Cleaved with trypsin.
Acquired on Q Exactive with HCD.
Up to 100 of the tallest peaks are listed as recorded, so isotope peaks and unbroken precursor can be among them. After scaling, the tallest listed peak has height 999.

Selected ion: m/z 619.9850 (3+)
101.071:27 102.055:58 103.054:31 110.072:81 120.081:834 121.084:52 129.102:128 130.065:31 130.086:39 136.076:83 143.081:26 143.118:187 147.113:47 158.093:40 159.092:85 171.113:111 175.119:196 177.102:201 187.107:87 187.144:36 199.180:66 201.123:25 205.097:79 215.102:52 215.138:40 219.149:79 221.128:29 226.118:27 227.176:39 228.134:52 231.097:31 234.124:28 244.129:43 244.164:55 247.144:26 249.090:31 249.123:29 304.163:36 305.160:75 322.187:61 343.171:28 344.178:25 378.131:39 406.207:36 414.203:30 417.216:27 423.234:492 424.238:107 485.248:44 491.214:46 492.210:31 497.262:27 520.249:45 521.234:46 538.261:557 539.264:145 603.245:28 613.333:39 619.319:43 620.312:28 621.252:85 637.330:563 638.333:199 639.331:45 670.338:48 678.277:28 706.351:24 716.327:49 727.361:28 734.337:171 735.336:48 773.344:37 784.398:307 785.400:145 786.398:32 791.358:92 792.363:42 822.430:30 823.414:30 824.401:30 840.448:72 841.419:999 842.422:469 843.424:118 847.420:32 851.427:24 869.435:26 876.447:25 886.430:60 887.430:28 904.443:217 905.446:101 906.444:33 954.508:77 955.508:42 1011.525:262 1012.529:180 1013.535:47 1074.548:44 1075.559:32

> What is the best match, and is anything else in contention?
1) DKM(+15.99)TELLGLGFVDTFR (0.98)

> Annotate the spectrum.
102.055 imm. E, 120.081 imm. F, 121.084 imm. F iso1, 143.118 internal LG-CO, 158.093 y1-NH3, 171.113 internal LG, 175.119 y1, 177.102 internal GF-CO, 187.107 internal VD-CO, 199.180 internal LL-CO, 205.097 internal GF, 215.102 internal VD, 219.149 internal FV-CO, 221.128 internal TF-CO, 226.118 b2-H2O, 227.176 internal LL, 228.134 internal GLG, 231.097 internal TE, 244.129 b2, 247.144 internal FV, 249.090 internal M(+15.99)T, 249.123 internal TF, 304.163 internal GFV, 305.160 y2-NH3, 322.187 y2, 378.131 internal M(+15.99)TE, 406.207 y3-NH3, 423.234 y3, 424.238 y3 iso1, 491.214 internal M(+15.99)TEL, 492.210 b4, 497.262 y9-H2O^2, 520.249 y4-H2O, 521.234 y4-NH3, 538.261 y4, 539.264 y4 iso1, 603.245 b5-H2O, 637.330 y5, 638.333 y5 iso1, 639.331 y5 iso2, 670.338 b6-CH4SO, 716.327 b6-H2O, 734.337 b6, 735.336 b6 iso1, 784.398 y6, 785.400 y6 iso1, 786.398 y6 iso2, 823.414 y7-H2O, 824.401 y7-NH3, 840.448 b8-CH4SO, 841.419 y7, 842.422 y7 iso1, 843.424 y7 iso2, 847.420 b7, 876.447 a8, 886.430 b8-H2O, 887.430 b8-H2O iso1, 904.443 b8, 905.446 b8 iso1, 906.444 b8 iso2, 954.508 y8, 955.508 y8 iso1, 1011.525 y9, 1012.529 y9 iso1, 1013.535 y9 iso2, 1074.548 b10, 1075.559 b10 iso1

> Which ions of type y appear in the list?
y1, y2, y3, y4, y5, y6, y7, y8 and y9.

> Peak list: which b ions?
b2, b4, b6, b7, b8 and b10.

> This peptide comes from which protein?
Recombination repair protein 1 (Rrp1, P27864), residues 600 to 615.